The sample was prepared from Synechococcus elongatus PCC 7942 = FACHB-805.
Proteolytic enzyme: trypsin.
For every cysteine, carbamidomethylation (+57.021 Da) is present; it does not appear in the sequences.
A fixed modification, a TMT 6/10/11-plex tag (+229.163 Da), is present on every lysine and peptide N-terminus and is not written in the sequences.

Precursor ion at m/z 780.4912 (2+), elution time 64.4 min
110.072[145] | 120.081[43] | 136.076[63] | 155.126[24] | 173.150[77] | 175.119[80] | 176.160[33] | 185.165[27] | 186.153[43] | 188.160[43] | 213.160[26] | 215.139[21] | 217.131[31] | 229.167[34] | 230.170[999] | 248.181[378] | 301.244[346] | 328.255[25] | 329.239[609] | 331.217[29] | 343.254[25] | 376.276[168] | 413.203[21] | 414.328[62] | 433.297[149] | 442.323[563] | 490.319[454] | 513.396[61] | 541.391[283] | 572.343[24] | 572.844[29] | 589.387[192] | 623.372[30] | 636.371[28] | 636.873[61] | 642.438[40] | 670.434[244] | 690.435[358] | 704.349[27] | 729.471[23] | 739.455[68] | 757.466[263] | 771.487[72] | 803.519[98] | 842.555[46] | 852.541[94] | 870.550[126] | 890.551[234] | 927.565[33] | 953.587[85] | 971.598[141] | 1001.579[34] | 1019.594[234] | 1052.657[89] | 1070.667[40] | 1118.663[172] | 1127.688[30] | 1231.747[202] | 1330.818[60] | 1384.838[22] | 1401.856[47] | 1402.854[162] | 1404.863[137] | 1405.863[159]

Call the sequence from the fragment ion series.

Precursor (2+) at m/z 780.4912: neutral mass 1558.968 Da.

y ladder (C-terminus first), start = water + proton (19.018):
y1 376.276: +357.258 = K(+229.16)
y2 433.297: +57.021 = G
y3 490.319: +57.022 = G
y4 589.387: +99.068 = V
y5 690.435: +101.048 = T
y6 803.519: +113.084 = L/I
y7 890.551: +87.032 = S
y8 1019.594: +129.043 = E
y9 1118.663: +99.069 = V
y10 1231.747: +113.084 = L/I
From the last y ion to the intact peptide (MH+): 328.23 = V with the terminal +229.16

b-ion ladder, read starting at the N-terminus, from a single proton (1.007):
b1 329.239: +328.232 = V with the terminal +229.16
b2 442.323: +113.084 = L/I
b3 541.391: +99.068 = V
b4 670.434: +129.043 = E
b5 757.466: +87.032 = S
b6 870.550: +113.084 = L/I
b7 971.598: +101.048 = T
b8 1070.667: +99.069 = V
b9 1127.688: +57.021 = G
From: last b ion; to: whole peptide (MH+ - H2O); difference: 414.28 = perhaps G + K(+229.16) (order unknown)

The peptide that matches is VLVESITVGGK, with a calculated mass of 1558.970 Da. The steps do not tell L from I, so the letters chosen there are not shown by the ladders.

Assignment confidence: 0.99
Peak identities: 376.276 -> y1; 433.297 -> y2; 490.319 -> y3; 589.387 -> y4; 690.435 -> y5; 803.519 -> y6; 890.551 -> y7; 1019.594 -> y8; 1118.663 -> y9; 1231.747 -> y10; 329.239 -> b1; 442.323 -> b2; 541.391 -> b3; 670.434 -> b4; 757.466 -> b5; 870.550 -> b6; 971.598 -> b7; 1070.667 -> b8; 1127.688 -> b9; 1001.579 -> y8-H2O; 739.455 -> b5-H2O; 852.541 -> b6-H2O; 953.587 -> b7-H2O; 1052.657 -> b8-H2O; 301.244 -> a1; 414.328 -> a2; 513.396 -> a3; 642.438 -> a4; 729.471 -> a5; 842.555 -> a6; 771.487 -> prec-H2O++; 185.165 -> int LV-CO; 213.160 -> int LV; 215.139 -> int IT; 230.170 -> tag ion